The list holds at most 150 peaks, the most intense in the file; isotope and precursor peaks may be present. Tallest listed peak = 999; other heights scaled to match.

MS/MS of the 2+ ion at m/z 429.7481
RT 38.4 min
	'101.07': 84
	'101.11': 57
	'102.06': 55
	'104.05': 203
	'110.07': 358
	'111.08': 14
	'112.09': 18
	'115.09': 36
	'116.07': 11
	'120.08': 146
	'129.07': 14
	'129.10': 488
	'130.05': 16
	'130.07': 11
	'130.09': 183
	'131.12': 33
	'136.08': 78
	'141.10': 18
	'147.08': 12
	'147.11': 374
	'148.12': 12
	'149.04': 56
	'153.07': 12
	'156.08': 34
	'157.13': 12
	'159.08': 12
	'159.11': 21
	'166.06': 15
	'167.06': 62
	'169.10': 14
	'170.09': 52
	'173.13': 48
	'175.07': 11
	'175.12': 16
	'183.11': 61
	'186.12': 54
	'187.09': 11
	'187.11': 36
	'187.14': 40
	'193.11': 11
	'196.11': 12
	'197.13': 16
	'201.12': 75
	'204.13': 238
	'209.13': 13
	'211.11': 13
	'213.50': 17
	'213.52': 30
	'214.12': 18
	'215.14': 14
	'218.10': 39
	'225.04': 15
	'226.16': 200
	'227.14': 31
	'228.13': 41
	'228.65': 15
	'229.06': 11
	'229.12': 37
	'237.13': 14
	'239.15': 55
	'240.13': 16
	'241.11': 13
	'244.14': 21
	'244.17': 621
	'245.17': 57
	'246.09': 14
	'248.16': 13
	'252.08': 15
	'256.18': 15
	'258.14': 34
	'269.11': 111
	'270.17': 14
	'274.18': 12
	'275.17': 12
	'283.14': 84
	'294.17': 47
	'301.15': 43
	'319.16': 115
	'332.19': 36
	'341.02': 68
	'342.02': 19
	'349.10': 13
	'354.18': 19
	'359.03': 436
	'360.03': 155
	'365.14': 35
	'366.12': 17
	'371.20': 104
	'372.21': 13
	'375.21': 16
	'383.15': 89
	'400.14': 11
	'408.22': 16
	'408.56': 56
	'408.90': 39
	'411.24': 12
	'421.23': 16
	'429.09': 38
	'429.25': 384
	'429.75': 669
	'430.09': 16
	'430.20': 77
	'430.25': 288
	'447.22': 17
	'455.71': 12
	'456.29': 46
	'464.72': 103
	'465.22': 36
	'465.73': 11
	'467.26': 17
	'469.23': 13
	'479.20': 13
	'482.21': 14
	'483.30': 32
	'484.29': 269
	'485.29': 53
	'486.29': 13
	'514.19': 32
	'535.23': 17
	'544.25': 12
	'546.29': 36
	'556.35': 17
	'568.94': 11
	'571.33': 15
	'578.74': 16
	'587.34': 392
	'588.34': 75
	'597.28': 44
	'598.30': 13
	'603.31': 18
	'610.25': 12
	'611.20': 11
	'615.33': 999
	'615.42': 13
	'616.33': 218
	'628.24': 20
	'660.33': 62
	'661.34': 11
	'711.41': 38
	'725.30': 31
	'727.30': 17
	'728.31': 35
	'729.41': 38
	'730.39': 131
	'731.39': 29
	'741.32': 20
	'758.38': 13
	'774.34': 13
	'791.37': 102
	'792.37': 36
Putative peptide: VRDLMPK (confidence 95%)
Molecular formula: C37H67N11O10S
Monoisotopic mass: 857.4793 Da
Mass error: +2.7 ppm
Share of listed intensity explained: 51%
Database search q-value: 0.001
Source protein: Dynamin-1 (Dnm1, P39053)
Protein positions: 677-683
Neutral mass: 857.482 Da
Peptide ends: one end was not made by the enzyme
Order not fixed by the main ion series: V1-R2
Fragment ions: imm. K at 101.11; imm. M at 104.05; imm. R-NH3 at 112.09; y1-H2O at 129.10; y1-NH3 at 130.09; y1 at 147.11; y1 iso1 at 148.12; y2-H2O at 226.16; y2-NH3 at 227.14; b2-NH3 at 239.15; y2 at 244.17; y2 iso1 at 245.17; b2 at 256.18; b3-NH3 at 354.18; b3 at 371.20; b3 iso1 at 372.21; y3 at 375.21; parent-NH3^2 at 421.23; parent^2 at 429.75; parent^2 iso1 at 430.25; a4 at 456.29; b4-NH3 at 467.26; b4 at 484.29; b4 iso1 at 485.29; b4 iso2 at 486.29; a5 at 587.34; a5 iso1 at 588.34; b5-NH3 at 598.30; y5 at 603.31; b5 at 615.33; b5 iso1 at 616.33

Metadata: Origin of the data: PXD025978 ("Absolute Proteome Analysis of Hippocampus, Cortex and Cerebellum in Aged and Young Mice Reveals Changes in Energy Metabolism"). Organism(s): Mus musculus. Recorded for this sample: strain: C57BL/10J; extract: SDS lysate, MED FASP LysC and trypsin digest. Protease: trypsin. The fragmentation method was HCD, and the measurements were made on Q Exactive HF.